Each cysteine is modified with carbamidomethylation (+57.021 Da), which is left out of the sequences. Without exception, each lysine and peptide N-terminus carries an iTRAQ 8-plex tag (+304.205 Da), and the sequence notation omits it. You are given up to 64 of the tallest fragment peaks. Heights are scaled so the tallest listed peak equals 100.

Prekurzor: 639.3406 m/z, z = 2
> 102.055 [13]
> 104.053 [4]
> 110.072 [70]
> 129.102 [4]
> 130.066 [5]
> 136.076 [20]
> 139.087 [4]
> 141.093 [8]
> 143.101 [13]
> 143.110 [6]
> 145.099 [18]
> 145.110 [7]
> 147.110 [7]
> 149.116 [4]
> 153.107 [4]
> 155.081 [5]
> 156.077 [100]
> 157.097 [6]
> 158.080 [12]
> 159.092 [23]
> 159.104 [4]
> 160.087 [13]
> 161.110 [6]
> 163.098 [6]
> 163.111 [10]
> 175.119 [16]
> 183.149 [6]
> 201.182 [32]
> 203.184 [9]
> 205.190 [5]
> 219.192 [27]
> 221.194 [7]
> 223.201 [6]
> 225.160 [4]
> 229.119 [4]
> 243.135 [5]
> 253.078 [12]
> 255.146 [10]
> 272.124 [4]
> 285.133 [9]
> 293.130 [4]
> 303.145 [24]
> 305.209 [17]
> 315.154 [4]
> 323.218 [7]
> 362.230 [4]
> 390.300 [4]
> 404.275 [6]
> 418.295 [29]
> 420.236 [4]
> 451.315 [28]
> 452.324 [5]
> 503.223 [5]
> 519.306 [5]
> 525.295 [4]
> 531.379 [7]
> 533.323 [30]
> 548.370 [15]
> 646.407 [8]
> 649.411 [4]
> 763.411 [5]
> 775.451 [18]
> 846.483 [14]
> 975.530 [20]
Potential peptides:
#1 LDLEAEFH | secure
Mods: only the fixed ones; Molecular formula: C51[13C]7H88N13[15N]O18; Calculated mass: 1276.6606 Da; Matched intensity: 44%; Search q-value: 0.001; Protein: Laminin subunit beta-1 (C7M84_007646, A0A423TBN1); Position in protein: 56-63; Organism: Penaeus vannamei; Neutral mass: 1276.667 Da; Peptide ends: one end was not made by the enzyme; Order not fixed by the main ion series: none
Fragment matches:
* 102.06 = immonium E
* 110.07 = immonium H
* 156.08 = y1+
* 229.12 = internal-DL
* 243.14 = internal-LE
* 285.13 = y2-H2O+
* 303.15 = y2+
* 390.30 = a1+
* 418.30 = b1+
* 503.22 = y4+
* 533.32 = b2+
* 646.41 = b3+
* 775.45 = b4+
* 846.48 = b5+
* 975.53 = b6+

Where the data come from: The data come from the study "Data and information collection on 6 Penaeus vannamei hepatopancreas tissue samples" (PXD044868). Sample from Penaeus vannamei. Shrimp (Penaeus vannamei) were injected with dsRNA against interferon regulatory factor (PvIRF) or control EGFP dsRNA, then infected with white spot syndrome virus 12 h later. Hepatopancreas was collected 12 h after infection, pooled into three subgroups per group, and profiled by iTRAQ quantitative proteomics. Digestion protease: trypsin. For these measurements the instrument was Q Exactive HF.